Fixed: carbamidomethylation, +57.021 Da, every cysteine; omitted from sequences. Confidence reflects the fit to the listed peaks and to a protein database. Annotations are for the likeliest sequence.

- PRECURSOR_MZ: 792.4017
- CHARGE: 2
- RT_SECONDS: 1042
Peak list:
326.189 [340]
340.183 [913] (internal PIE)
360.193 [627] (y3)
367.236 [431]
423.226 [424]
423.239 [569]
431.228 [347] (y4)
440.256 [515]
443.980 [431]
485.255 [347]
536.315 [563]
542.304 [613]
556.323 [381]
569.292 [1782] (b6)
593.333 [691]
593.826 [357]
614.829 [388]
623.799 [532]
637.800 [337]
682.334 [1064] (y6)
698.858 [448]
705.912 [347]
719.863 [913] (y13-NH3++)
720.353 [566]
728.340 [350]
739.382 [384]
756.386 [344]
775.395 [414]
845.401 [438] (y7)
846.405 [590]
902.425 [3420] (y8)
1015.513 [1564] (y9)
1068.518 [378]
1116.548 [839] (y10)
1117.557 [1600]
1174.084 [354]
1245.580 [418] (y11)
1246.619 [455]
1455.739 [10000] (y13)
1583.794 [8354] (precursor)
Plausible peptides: {"GAPIETLGYHNAANR": "99%"}
PTMs: none
Molecular formula: C68H106N22O22
Precursor mass error: +2.3 ppm
Matched intensity: 70%
Backbone bonds with an ion: 9 of 14
Observed mass: 1582.789 Da
Residues the ladder does not order: G1-A2, P3-I4, H10-N11, A13-R15

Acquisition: Sample species: Mus musculus. Conditions of this sample: material: bone marrow myeloma cells; treatment: immunoprecipitation with anti-YBX1 antibody; extract: YBX1 immunoprecipitate, in-gel trypsin digest. Proteins were digested with trypsin. Instrument: Q Exactive HF, CID.